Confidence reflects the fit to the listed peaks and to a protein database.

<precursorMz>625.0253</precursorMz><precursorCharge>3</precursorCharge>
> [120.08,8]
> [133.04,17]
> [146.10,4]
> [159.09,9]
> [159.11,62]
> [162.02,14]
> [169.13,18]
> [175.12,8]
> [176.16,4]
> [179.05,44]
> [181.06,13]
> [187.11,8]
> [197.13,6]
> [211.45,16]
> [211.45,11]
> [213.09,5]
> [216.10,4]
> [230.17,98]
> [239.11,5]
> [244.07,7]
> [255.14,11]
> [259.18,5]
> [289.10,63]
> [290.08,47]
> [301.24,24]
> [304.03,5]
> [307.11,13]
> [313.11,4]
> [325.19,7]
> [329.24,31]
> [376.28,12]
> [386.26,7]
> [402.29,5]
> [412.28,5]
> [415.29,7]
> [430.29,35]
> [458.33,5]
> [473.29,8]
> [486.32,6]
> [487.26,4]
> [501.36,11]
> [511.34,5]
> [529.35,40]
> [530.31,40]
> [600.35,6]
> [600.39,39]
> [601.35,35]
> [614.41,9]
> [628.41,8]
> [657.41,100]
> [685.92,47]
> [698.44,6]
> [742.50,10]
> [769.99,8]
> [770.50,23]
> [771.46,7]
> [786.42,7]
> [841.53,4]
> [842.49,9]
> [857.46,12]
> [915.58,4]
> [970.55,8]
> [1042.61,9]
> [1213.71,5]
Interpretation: [+229.1629]-VTVAGLAGK[+229.1629]DPVQC[+57.0215]
Conf.: confident
Other contenders: n/a
Elemental formula: C76[13C]8H143N19[15N]2O24S
Calculated monoisotopic mass: 1872.0545 Da
Error: -0.2 ppm
Cleavages seen: 11 of 13
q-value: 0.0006
Species: Mus musculus
Cleavage: one end was not made by the enzyme
Order taken from the database: G8-K9, P11-V12
Fragment annotation: imm. C(cam) = 133.04, PV-CO internal = 169.13, y1+ = 179.05, PV internal = 197.13, DP internal = 213.09, tag ion = 230.17, y2-H2O+ = 289.10, y2-NH3+ = 290.08, a1+ = 301.24, y2+ = 307.11, PVQ internal = 325.19, b1+ = 329.24, a2+ = 402.29, b2-H2O+ = 412.28, GK[+229.1629] internal = 415.29, b2+ = 430.29, K[+229.1629]D internal = 473.29, AGK[+229.1629] internal = 486.32, a3+ = 501.36, b3-H2O+ = 511.34, b3+ = 529.35, GK[+229.1629]D internal = 530.31, b4+ = 600.39, AGK[+229.1629]D internal = 601.35, b9++ = 628.41, b5+ = 657.41, b10++ = 685.92, a6+ = 742.50, b6+ = 770.50, b7+ = 841.53

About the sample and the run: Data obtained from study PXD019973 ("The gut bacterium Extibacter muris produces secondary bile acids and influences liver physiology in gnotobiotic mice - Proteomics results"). The sample originates from Mus musculus. Recorded for this sample: material: liver. The proteins had been digested by trypsin. The instrument in this experiment was Q Exactive HF.